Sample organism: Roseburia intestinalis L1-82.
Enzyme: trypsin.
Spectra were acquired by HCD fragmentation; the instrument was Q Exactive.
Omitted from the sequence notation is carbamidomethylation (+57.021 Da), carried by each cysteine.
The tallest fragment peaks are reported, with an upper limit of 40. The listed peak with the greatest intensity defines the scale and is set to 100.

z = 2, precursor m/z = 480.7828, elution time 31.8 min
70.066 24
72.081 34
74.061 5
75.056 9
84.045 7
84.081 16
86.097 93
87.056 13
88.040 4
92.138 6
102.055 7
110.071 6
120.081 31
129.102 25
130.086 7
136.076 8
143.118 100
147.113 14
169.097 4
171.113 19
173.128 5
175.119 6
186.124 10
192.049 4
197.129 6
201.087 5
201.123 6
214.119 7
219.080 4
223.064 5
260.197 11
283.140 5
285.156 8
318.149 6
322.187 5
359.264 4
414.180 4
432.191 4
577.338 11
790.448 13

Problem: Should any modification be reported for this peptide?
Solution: No modifications to list.

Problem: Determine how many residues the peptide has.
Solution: 9 residues long.

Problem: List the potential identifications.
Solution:
- GINVSMVLK (confidence 0.99)

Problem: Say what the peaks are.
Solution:
  147.113 y1
  260.197 y2
  359.264 y3
  577.338 y5
  790.448 y7
  171.113 b2
  285.156 b3
  129.102 y1-H2O
  130.086 y1-NH3
  143.118 a2
  186.124 int. NV-CO
  214.119 int. NV
  219.080 int. SM
  318.149 int. VSM
  432.191 int. NVSM
  72.081 V immonium
  84.081 K-NH3 immonium
  86.097 L/I immonium
  87.056 N immonium

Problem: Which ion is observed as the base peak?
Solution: m/z 143.118 corresponds to a2, i.e. the first 2 residues (GI), charge 1+, minus CO.

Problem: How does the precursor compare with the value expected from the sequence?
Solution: Error +3.8 ppm vs. calculated m/z 480.7810.